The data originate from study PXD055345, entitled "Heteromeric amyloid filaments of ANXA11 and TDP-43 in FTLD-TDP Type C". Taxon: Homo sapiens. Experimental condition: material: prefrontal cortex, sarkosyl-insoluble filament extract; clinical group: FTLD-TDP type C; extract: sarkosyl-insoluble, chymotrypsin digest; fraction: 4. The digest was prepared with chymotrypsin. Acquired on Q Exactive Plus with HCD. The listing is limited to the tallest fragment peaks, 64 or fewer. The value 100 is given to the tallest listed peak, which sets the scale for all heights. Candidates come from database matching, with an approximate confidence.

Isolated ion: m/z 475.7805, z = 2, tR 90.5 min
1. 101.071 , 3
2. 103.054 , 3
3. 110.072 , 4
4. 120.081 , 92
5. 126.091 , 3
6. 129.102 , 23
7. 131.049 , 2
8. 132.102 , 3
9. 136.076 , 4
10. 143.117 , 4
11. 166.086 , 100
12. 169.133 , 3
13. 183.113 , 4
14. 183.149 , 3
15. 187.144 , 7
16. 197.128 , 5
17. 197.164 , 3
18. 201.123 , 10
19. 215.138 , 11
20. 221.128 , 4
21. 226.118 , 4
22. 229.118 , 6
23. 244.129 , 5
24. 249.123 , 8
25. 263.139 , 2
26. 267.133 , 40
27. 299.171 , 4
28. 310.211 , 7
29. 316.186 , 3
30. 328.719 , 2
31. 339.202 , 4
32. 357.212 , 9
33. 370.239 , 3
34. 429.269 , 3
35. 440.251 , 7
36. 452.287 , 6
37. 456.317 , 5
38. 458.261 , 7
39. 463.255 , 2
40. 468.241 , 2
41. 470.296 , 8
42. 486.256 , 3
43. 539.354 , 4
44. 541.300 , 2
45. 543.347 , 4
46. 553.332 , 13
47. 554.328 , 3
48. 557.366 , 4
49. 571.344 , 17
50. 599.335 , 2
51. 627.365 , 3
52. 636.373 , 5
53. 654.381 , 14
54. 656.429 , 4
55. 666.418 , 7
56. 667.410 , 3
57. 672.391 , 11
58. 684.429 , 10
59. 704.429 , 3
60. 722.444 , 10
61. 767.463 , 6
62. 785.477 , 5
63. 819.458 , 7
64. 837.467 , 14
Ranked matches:
1. IDKLTLTF 90%
Modified residues: none; Calculated mass: 949.5484 Da; Precursor mass error: -2.1 ppm; Matched intensity: 74%; Bonds covered: 7 of 7; Observed mass: 949.546 Da; Order not fixed by the main ion series: none
What each peak is:
| m/z | ion |
|---|---|
| 120.081 | immonium F |
| 166.086 | y1 |
| 187.144 | internal LT-CO |
| 197.128 | internal LT-H2O |
| 201.123 | a2 |
| 215.138 | internal LT |
| 229.118 | b2 |
| 244.129 | internal DK |
| 249.123 | y2-H2O |
| 267.133 | y2 |
| 316.186 | internal TLT |
| 339.202 | b3-H2O |
| 357.212 | b3 |
| 429.269 | internal LTLT |
| 452.287 | b4-H2O |
| 456.317 | internal KLTL |
| 458.261 | internal DKLT |
| 463.255 | y4-H2O |
| 470.296 | b4 |
| 543.347 | a5 |
| 553.332 | b5-H2O |
| 571.344 | b5 |
| 656.429 | a6 |
| 666.418 | b6-H2O |
| 684.429 | b6 |
| 704.429 | y6-H2O |
| 722.444 | y6 |
| 767.463 | b7-H2O |
| 785.477 | b7 |
| 819.458 | y7-H2O |
| 837.467 | y7 |